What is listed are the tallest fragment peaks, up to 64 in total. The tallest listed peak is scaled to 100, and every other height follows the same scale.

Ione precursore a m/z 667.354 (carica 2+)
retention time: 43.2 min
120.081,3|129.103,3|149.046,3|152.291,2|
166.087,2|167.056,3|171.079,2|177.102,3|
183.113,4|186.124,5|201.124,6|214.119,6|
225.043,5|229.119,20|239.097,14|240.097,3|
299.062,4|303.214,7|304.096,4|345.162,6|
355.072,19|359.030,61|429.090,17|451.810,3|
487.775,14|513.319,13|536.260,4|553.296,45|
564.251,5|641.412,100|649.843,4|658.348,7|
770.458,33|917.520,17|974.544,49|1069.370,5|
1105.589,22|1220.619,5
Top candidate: LDMGFEPQIRK, secure
Theoretical neutral mass: 1332.6860 Da
Share of listed intensity explained: 65%
Bonds covered: 7 of 10
Observed mass: 1332.693 Da
Order not fixed by the main ion series: P7-I9, R10-K11
Peaks accounted for:
- Imm-F, 120.08
- y1-H2O, 129.10
- a2, 201.12
- b2, 229.12
- y2, 303.21
- int DMG, 304.10
- y8++, 487.78
- a5, 536.26
- y9++, 553.30
- b5, 564.25
- y5, 641.41
- precursor-H2O++, 658.35
- y6, 770.46
- y7, 917.52
- y8, 974.54
- y9, 1105.59
- y10, 1220.62

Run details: Sample from Homo sapiens. Precursors were fragmented using HCD.